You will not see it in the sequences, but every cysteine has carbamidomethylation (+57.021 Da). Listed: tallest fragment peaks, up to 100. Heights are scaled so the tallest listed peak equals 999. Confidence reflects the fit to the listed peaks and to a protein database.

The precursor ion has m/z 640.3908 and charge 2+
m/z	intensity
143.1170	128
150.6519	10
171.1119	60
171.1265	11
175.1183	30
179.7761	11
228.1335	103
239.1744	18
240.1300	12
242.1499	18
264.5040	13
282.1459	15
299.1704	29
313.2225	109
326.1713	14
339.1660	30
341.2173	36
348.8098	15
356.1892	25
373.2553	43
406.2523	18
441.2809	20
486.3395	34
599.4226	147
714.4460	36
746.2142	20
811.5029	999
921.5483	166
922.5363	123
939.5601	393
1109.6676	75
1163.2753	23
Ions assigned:
| m/z | ion |
|---|---|
| 175.1183 | y1 |
| 373.2553 | y3 |
| 486.3395 | y4 |
| 599.4226 | y5 |
| 714.4460 | y6 |
| 811.5029 | y7 |
| 406.2523 | y7^2+ |
| 939.5601 | y8 |
| 1109.6676 | y10 |
| 171.1119 | b2 |
| 228.1335 | b3 |
| 341.2173 | b4 |
| 921.5483 | y8-18 |
| 922.5363 | y8-17 |
| 143.1170 | a2 |
| 313.2225 | a4 |
| 242.1499 | int IQ |
| 299.1704 | int GIQ |
| 326.1713 | int PDL |
Putative peptide: GLGIQPDLIVVR - firm, 99%
Modifications: none
Chemical formula: C58H102N16O16
Calculated monoisotopic mass: 1278.7660 Da
Share of listed intensity explained: 92%
Protein match: CTP synthase (pyrG, P65923)
Position in protein: 201-212
Protein's organism: Staphylococcus aureus

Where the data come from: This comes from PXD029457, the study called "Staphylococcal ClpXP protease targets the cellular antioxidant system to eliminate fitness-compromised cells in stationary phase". The sample was taken from Staphylococcus aureus. The enzyme used for digestion was trypsin. Acquisition instrument: Orbitrap Fusion Lumos.